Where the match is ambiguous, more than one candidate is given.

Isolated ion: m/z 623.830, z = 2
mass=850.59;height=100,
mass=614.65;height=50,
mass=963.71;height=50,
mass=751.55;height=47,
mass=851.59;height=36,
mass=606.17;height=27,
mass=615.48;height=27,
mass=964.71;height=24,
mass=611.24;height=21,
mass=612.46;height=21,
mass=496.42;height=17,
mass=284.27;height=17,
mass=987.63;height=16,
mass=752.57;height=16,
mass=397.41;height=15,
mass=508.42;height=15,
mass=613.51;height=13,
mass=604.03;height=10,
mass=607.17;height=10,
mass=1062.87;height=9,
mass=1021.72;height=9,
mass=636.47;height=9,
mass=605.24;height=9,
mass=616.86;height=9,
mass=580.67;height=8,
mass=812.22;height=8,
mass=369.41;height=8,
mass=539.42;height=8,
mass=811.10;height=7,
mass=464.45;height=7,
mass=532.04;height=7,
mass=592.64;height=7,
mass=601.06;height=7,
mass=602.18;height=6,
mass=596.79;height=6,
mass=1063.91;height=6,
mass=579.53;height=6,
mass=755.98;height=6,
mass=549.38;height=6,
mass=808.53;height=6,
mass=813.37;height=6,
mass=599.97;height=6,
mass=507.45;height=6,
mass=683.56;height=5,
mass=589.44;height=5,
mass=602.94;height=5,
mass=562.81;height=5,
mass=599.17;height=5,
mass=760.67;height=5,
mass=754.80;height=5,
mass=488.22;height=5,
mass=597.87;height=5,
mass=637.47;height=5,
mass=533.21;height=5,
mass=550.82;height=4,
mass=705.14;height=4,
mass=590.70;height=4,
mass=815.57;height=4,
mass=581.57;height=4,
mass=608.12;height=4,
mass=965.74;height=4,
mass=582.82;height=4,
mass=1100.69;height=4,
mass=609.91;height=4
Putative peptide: SPVIVDSSSDLK [near certain, 99%]
Matched intensity: 56%
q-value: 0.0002
Measured neutral mass: 1245.645 Da
Fragment ions:
284.27 b3
369.41 a4
397.41 b4
496.42 b5
532.04 y10 2+
549.38 y5
580.67 y11 2+
614.65 precursor-H2O 2+
636.47 y6
637.47 y6 13C
751.55 y7
752.57 y7 13C
850.59 y8
851.59 y8 13C
963.71 y9
964.71 y9 13C
987.63 b10
1062.87 y10
1063.91 y10 13C
1100.69 b11

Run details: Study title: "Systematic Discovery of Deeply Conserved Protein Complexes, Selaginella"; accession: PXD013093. Source species: Selaginella moellendorffii. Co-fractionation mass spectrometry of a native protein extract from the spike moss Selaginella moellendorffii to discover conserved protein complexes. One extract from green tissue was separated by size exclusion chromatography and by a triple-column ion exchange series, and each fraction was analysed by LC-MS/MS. Recorded for this sample: run type: fraction series; material: green tissue; extract: native protein extract, size exclusion chromatography; fraction: SEC fraction 05. Protease for the digest: trypsin. The measurements were made on Orbitrap Fusion Lumos. Fragment m/z values are accurate only to about 0.5.